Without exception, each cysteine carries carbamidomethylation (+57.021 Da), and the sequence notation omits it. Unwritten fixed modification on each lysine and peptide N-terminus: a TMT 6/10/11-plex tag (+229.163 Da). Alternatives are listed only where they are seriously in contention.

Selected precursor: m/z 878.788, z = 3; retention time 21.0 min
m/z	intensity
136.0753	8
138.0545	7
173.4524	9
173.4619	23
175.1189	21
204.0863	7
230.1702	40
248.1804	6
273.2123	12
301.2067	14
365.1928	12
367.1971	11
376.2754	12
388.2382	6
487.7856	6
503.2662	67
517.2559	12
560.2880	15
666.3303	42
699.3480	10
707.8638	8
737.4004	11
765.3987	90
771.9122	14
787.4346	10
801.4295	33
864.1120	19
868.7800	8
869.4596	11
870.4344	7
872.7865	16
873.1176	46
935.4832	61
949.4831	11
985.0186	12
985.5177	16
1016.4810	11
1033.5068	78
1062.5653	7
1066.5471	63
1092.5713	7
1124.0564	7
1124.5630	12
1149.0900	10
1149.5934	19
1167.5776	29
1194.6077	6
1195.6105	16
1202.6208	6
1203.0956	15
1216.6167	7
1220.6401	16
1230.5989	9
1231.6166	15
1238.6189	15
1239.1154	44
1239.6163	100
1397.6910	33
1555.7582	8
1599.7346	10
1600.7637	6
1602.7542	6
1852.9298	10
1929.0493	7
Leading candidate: ASDYVPSLSAPQRPPGTTQNYR (prob. 99%)
Elemental formula: C112[13C]4H181N32[15N]O37; Theoretical neutral mass: 2633.3401 Da; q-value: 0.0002; From protein: Tektin bundle-interacting protein 1 (TEKTIP1, A6NCJ1); Location: 164-185
Labelled peaks:
y1 175.1189
y9 1033.5068
y9++ 517.2559
y12++ 707.8638
y17++ 935.4832
y18++ 985.0186
y19++ 1066.5471
y20++ 1124.0564
y21++ 1167.5776
b1 301.2067
b2 388.2382
b3 503.2662
b4 666.3303
b5 765.3987
b7 949.4831
b8 1062.5653
b9 1149.5934
b10 1220.6401
b13++ 801.4295
b20++ 1149.0900
y9-NH3 1016.4810
y12-NH3 1397.6910
y12-NH3++ 699.3480
y14-NH3 1555.7582
y17-NH3 1852.9298
b10-H2O 1202.6208
a1 273.2123
a5 737.4004
prec-H2O+++ 872.7865
prec-NH3+++ 873.1176
Y immonium 136.0753
whole tag 230.1702
y18++ iso1 985.5177
y20++ iso1 1124.5630

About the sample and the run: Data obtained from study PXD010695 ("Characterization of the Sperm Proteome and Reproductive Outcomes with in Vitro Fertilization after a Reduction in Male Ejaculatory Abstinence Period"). Source organism: Homo sapiens. Enzyme: trypsin. Fragmentation: HCD; instrument: Orbitrap Fusion.